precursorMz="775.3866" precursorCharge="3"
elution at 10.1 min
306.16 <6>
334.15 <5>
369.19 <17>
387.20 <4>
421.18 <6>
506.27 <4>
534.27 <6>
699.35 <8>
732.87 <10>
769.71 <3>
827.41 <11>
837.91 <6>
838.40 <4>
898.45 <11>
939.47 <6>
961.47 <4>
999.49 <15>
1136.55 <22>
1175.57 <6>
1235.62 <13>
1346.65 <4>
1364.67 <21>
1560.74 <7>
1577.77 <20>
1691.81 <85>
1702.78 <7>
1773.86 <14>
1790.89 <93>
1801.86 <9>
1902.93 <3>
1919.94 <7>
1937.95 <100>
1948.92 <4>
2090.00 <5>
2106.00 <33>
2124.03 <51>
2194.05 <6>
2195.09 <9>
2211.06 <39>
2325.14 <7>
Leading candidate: ISWFVNNVEVHTAQTQTH(+57.02)R [0.30]
Peak assignments:
699.35  y5
827.41  y6 +Q
898.45  y7 +A
999.49  y8 +T
1136.55  y9 +H
1235.62  y10 +V
1364.67  y11 +E
1577.77  y13 +NV
1691.81  y14 +N
1790.89  y15 +V
1937.95  y16 +F
2124.03  y17 +W
2211.06  y18 +S
387.20  b3 +ISW
534.27  b4 +F
1346.65  y11-H2O
1560.74  y13-NH3
1773.86  y15-NH3
1919.94  y16-H2O
2106.00  y17-H2O
2194.05  y18-NH3
369.19  b3-H2O
506.27  a4
769.71  p-NH3+++
306.16  int(WF-CO)
334.15  int(WF)
421.18  int(SWF)

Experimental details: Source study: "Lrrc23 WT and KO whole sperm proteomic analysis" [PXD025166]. The origin of the sample is Mus musculus. Conditions of this sample: material: sperm; genotype: Lrrc23 knockout; extract: urea lysate, trypsin digest. Enzyme used for proteolysis: trypsin. MS used: timsTOF Pro.